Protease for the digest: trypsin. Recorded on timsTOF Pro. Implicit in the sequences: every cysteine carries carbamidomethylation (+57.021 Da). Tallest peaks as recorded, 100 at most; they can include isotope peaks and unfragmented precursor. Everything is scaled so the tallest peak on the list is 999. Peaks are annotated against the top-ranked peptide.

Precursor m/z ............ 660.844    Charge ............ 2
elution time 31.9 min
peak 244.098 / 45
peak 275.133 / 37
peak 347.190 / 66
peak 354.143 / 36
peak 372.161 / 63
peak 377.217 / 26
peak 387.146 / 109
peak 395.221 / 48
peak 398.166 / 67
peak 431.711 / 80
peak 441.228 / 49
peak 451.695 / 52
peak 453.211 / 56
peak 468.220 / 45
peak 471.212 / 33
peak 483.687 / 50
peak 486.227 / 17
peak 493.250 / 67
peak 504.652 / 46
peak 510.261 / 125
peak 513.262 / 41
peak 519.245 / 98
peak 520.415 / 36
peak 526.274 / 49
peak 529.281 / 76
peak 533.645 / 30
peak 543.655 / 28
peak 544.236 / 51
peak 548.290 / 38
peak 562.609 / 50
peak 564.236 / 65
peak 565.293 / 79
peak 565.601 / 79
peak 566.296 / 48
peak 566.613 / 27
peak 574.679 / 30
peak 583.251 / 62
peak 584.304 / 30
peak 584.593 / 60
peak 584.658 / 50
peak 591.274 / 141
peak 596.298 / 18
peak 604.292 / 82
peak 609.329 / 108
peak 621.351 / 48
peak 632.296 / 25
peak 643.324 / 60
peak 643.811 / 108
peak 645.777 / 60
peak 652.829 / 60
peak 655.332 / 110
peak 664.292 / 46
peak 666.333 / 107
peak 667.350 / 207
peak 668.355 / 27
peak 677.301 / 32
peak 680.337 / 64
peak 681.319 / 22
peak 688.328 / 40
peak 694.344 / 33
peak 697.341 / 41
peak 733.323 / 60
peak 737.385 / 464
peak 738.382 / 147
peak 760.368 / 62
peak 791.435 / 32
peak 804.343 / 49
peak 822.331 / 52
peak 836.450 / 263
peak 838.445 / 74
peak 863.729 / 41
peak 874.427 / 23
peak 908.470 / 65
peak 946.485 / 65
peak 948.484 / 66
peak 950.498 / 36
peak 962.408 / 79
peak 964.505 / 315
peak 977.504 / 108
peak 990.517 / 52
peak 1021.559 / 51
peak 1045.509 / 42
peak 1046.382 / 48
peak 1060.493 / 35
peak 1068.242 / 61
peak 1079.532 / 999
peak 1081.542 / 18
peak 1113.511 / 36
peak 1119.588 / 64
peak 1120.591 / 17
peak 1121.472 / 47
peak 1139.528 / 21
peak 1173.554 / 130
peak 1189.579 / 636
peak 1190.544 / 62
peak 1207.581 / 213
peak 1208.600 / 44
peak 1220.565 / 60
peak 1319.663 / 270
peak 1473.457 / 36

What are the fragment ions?
347.190 = y3 +AEK; 510.261 = y4 +Y; 609.329 = y5 +V; 666.333 = y6 +G; 737.385 = y7 +A; 836.450 = y8 +V; 964.505 = y9 +Q; 1079.532 = y10 +D; 1207.581 = y11 +Q; 604.292 = y11++; 584.304 = b5; 655.332 = b6 +A; 1045.509 = b10; 946.485 = y9-H2O; 1189.579 = y11-H2O; 1190.544 = y11-NH3; 694.344 = b7-H2O; 738.382 = y7 iso1

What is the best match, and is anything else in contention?
IQDQVAGVYAEK (prob. 99%)

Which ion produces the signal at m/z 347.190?
The ion y3 accounts for m/z 347.190: the last 3 residues (AEK), charge 1+.

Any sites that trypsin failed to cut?
None were missed.

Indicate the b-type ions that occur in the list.
b5, b6 and b10.

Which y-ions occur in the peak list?
y3, y4, y5, y6, y7, y8, y9, y10 and y11.